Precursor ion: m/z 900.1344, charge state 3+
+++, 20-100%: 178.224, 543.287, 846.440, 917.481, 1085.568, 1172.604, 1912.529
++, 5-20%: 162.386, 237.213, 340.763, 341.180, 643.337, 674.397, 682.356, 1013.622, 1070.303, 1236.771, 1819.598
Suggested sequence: VSTAVGQPDIGPVAAYSPAAGDVTWLR
Certainty: 0.60
Other possibilities: nothing close
Neutral mass: 2697.381 Da
Ions assigned: {"b4-H2O+": 341.18, "y10++": 543.29, "b7+": 643.34, "y5+": 674.40, "y7+": 846.44, "y8+": 917.48, "y10+": 1085.57, "y11+": 1172.60}

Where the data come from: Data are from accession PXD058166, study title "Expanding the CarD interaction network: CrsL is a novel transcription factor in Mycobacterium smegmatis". Organism of origin: Mycolicibacterium smegmatis. The sample: material: cells; genotype: wild type (untagged); time: stationary phase (24 h); medium: Middlebrook 7H9 with 0.2% glycerol and 0.05% Tween 80; extract: anti-FLAG immunoprecipitation eluate. Proteins were digested with trypsin. Mass spectrometer Orbitrap Fusion Lumos, fragmentation HCD.